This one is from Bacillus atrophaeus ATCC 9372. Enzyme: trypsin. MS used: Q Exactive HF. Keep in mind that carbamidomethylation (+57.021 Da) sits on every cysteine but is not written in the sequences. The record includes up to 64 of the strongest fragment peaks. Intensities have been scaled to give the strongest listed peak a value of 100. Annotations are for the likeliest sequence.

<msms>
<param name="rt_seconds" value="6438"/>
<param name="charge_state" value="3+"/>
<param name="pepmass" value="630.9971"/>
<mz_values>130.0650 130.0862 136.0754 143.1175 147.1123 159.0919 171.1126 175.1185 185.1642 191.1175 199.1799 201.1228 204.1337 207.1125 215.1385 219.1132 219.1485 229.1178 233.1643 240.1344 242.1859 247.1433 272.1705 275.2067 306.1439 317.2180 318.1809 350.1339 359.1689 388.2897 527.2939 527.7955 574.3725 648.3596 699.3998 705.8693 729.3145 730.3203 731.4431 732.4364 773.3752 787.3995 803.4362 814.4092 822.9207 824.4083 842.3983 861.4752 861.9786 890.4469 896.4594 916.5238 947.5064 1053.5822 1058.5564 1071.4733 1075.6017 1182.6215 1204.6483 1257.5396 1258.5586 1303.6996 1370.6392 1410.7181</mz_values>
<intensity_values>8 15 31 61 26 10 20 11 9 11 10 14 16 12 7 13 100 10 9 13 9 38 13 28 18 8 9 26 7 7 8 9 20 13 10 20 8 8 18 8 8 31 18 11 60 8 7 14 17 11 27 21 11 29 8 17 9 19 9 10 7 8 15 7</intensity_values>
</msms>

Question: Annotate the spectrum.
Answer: y1-NH3 130.09, Imm-Y 136.08, y1 147.11, Imm-W 159.09, internal FA-CO 191.12, internal DI-CO 201.12, internal FA 219.11, a2 219.15, internal DI 229.12, internal LK 242.19, b2 247.14, y2 275.21, b3 318.18, internal AYD 350.13, y3 388.29, y8^2+ 527.29, y8^2+ 13C 527.80, y4 574.37, y10^2+ 648.36, y11^2+ 705.87, y12^2+ 787.40, y6 803.44, y13-NH3^2+ 814.41, y13^2+ 822.92, y14^2+ 896.46, y7 916.52, y8 1053.58, y9 1182.62, y11 1410.72

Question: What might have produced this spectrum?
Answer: VFAYDIEHLNDWLKK (confident, 99%)

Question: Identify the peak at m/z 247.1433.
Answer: The peak at m/z 247.1433 is assigned to b2, which represents the first 2 residues (VF), charge 1+.

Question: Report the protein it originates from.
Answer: Histidine ammonia-lyase (hutH, A0ABM5M2N5), residues 477 to 491.